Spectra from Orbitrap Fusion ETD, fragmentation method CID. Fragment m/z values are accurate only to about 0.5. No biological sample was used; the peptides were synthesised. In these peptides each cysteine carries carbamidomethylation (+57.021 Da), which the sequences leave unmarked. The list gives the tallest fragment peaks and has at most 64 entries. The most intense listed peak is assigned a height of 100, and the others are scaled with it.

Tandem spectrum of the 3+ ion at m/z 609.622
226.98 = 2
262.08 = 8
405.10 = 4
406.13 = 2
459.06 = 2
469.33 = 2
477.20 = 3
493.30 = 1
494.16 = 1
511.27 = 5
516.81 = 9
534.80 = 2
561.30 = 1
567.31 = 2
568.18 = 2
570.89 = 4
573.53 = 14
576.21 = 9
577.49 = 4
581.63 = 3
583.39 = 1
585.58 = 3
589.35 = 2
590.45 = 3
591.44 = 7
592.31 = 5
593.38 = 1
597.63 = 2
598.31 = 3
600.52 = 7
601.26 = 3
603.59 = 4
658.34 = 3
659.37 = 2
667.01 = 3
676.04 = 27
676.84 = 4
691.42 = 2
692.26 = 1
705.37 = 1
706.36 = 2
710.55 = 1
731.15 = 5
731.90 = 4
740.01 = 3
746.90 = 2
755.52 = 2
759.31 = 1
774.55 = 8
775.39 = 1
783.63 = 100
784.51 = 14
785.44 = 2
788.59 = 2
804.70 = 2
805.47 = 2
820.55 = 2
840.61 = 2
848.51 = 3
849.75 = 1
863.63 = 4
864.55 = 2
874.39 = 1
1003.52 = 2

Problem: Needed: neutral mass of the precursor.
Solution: 1825.844 Da [(m/z − 1.00728) × 3].

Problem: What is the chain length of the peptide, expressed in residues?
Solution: 16 amino acid residues.

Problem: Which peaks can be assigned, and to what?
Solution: 511.27 y5 | 658.34 y6 | 570.89 y10²⁺ | 676.04 y12²⁺ | 740.01 y13²⁺ | 783.63 y14²⁺ | 863.63 y15²⁺ | 262.08 b2 | 774.55 y14-H2O²⁺ | 516.81 y14-H2O³⁺ | 576.21 y15³⁺ or b10-H2O²⁺

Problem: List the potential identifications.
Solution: TCSQPLHEDTFGGHLK 0.99

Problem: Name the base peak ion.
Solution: Assignment for m/z 783.63: y14²⁺, i.e. the last 14 residues (SQPLHEDTFGGHLK), charge 2+.

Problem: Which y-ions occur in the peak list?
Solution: y5, y6, y10, y12, y13, y14 and y15.

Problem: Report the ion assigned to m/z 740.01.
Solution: mz=740.01; ion=y13²⁺; description=the last 13 residues (QPLHEDTFGGHLK), charge 2+

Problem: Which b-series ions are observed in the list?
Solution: b2.